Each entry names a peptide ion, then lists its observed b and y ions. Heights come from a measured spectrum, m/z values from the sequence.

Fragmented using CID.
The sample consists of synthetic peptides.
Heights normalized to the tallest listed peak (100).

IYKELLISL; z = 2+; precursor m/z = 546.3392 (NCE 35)
219.134	19	y2
277.155	5	b2
324.192	1	b5²⁺
332.218	7	y3
405.250	3	b3
408.265	2	y7²⁺
437.276	10	b7²⁺
445.302	16	y4
480.792	100	b8²⁺
489.797	21	y8²⁺
534.292	4	b4
558.386	2	y5
647.376	16	b5
687.429	3	y6
760.460	15	b6
815.524	15	y7
873.544	40	b7
960.576	14	b8
978.587	3	y8

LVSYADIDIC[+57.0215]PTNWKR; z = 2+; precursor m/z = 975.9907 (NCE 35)
300.192	1	b3
303.214	2	y2
463.255	4	b4
489.293	11	y3
534.292	8	b5
537.779	5	y8²⁺
595.293	1	y9²⁺
603.336	9	y4
649.319	22	b6
651.835	17	y10²⁺
704.384	6	y5
709.348	8	y11²⁺
744.867	20	y12²⁺
762.403	15	b7
801.437	91	y6
826.398	22	y13²⁺
869.914	59	y14²⁺
877.430	30	b8
961.467	100	y7
990.514	7	b9
1074.551	85	y8
1150.545	10	b10
1189.578	95	y9
1247.598	4	b11
1302.662	60	y10
1348.645	2	b12
1417.689	34	y11
1462.688	3	b13
1488.726	20	y12
1648.768	4	b14
1651.790	4	y13
1738.822	6	y14
1776.863	4	b15

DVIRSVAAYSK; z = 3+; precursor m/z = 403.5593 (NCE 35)
117.576	1	y2²⁺
147.113	1	y1
199.108	1	y3²⁺
215.103	12	b2
234.626	1	y4²⁺
242.648	1	b4²⁺
270.145	4	y5²⁺
286.164	1	b5²⁺
319.679	1	y6²⁺
328.187	1	b3
335.698	11	b6²⁺
363.195	1	y7²⁺
371.216	6	b7²⁺
397.208	4	y3
406.735	1	b8²⁺
441.246	4	y8²⁺
468.245	5	y4
484.288	1	b4
497.788	100	y9²⁺
531.783	1	b10²⁺
539.282	25	y5
547.322	1	y10²⁺
571.320	1	b5
638.351	1	y6
670.388	2	b6
725.383	1	y7
741.425	1	b7
812.462	1	b8

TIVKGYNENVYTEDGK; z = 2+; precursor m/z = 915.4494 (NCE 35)
314.207	4	b3
319.161	6	y3
442.302	3	b4
448.204	7	y4
453.240	1	b8²⁺
463.217	1	y8²⁺
499.324	4	b5
510.261	1	b9²⁺
549.251	18	y5
559.796	1	b10²⁺
641.327	1	b11²⁺
662.387	7	b6
712.315	33	y6
756.372	2	b13²⁺
758.849	75	y13²⁺
776.430	5	b7
808.384	95	y14²⁺
811.383	7	y7
842.397	1	b15²⁺
864.926	3	y15²⁺
905.473	7	b8
925.426	11	y8
1019.516	4	b9
1054.469	10	y9
1118.584	16	b10
1168.512	25	y10
1281.647	11	b11
1331.575	19	y11
1382.695	5	b12
1388.596	100	y12
1511.738	8	b13
1516.691	14	y13
1615.760	5	y14
1626.765	22	b14
1683.786	2	b15

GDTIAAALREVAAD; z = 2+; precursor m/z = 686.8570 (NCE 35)
205.082	5	y2
274.103	1	b3
276.119	18	y3
375.187	4	y4
387.187	1	b4
387.211	1	y7²⁺
435.246	1	b9²⁺
458.225	3	b5
458.248	3	y9²⁺
499.767	5	b10²⁺
504.230	5	y5
529.262	7	b6
549.301	31	b11²⁺
584.820	93	b12²⁺
600.299	8	b7
620.338	100	b13²⁺
658.346	15	y13²⁺
660.331	18	y6
713.383	9	b8
773.415	12	y7
844.452	8	y8
869.484	16	b9
915.489	9	y9
986.527	6	y10
998.527	14	b10
1097.595	79	b11
1168.632	37	b12
1200.658	1	y12
1239.669	1	b13

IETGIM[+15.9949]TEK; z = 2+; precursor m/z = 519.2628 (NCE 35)
147.113	1	y1
243.134	38	b2
276.155	1	y2
319.165	1	y5²⁺
344.182	6	b3
347.676	1	y6²⁺
377.203	4	y3
398.199	8	y7²⁺
401.203	2	b4
462.721	2	y8²⁺
514.287	1	b5
524.238	5	y4
637.323	3	y5
661.323	2	b6
694.344	15	y6
762.370	1	b7
795.392	100	y7
891.413	1	b8
924.434	6	y8

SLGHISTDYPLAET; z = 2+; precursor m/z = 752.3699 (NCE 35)
249.108	2	y2
258.145	1	b3
320.145	2	y3
395.204	1	b4
406.201	1	b8²⁺
433.229	1	y4
487.733	1	b9²⁺
508.288	3	b5
530.282	33	y5
536.259	3	b10²⁺
592.801	8	b11²⁺
595.320	2	b6
628.320	15	b12²⁺
652.312	1	y12²⁺
692.841	100	b13²⁺
693.345	100	y6
696.367	2	b7
808.372	1	y7
811.394	9	b8
909.420	1	y8
974.458	54	b9
996.452	2	y9
1071.510	1	b10
1109.536	1	y10
1184.595	13	b11
1246.595	1	y11
1255.632	20	b12
1303.616	1	y12
1384.674	1	b13

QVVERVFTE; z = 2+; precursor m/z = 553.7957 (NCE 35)
228.134	18	b2
249.108	100	y2
326.177	1	y5²⁺
327.203	10	b3
356.211	1	b6²⁺
396.177	34	y3
429.745	2	b7²⁺
440.232	21	y7²⁺
456.245	5	b4
480.269	32	b8²⁺
495.245	10	y4
612.346	3	b5
651.346	26	y5
711.415	16	b6
780.389	36	y6
858.483	43	b7
879.457	70	y7
959.531	9	b8
978.525	1	y8

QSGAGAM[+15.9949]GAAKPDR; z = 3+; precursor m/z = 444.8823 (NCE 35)
175.119	4	y1
216.098	1	b2
258.150	1	y4²⁺
273.119	1	b3
290.146	1	y2
293.669	1	y5²⁺
329.188	1	y6²⁺
344.156	1	b4
357.698	6	y7²⁺
387.199	3	y3
401.178	3	b5
431.216	29	y8²⁺
466.735	21	y9²⁺
472.215	2	b6
473.724	3	b11²⁺
495.245	100	y10²⁺
515.294	5	y4
522.251	2	b12²⁺
530.764	6	y11²⁺
559.275	19	y12²⁺
579.764	2	b13²⁺
586.331	1	y5
602.791	4	y13²⁺
619.250	1	b7
657.368	1	y6
676.272	1	b8
714.389	1	y7
747.309	1	b9
818.346	1	b10
932.462	1	y9

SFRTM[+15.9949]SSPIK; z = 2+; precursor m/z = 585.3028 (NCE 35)
235.108	12	b2
260.197	8	y2
266.160	16	y5²⁺
320.150	2	b5²⁺
357.250	34	y3
390.202	6	y7²⁺
391.209	26	b3
444.282	24	y4
455.708	38	b8²⁺
468.253	23	y8²⁺
492.257	30	b4
512.250	32	b9²⁺
531.314	100	y5
541.787	40	y9²⁺
639.292	8	b5
678.349	24	y6
726.324	18	b6
779.397	51	y7
813.356	46	b7
910.409	5	b8
935.498	33	y8
1023.493	96	b9

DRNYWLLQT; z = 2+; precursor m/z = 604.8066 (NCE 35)
248.124	13	y2
272.135	1	b2
275.124	1	b4²⁺
361.208	10	y3
368.164	1	b5²⁺
386.178	1	b3
424.706	4	b6²⁺
474.292	12	y4
481.248	36	b7²⁺
545.277	100	b8²⁺
547.293	1	y8²⁺
549.242	7	b4
660.372	5	y5
735.321	25	b5
823.435	1	y6
848.405	42	b6
937.478	1	y7
961.489	52	b7
1089.548	5	b8
1093.579	1	y8

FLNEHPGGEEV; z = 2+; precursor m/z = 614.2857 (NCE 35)
247.129	2	y2
261.160	23	b2
375.203	6	b3
376.171	2	y3
398.193	1	b7²⁺
426.704	1	b8²⁺
427.188	1	y8²⁺
433.193	1	y4
484.209	8	y9²⁺
490.214	2	y5
491.225	6	b9²⁺
504.245	8	b4
540.751	10	y10²⁺
555.746	83	b10²⁺
587.267	41	y6
641.304	30	b5
724.326	22	y7
738.357	2	b6
795.378	3	b7
852.400	3	b8
853.369	14	y8
967.412	100	y9
981.442	21	b9
1080.496	5	y10
1110.485	9	b10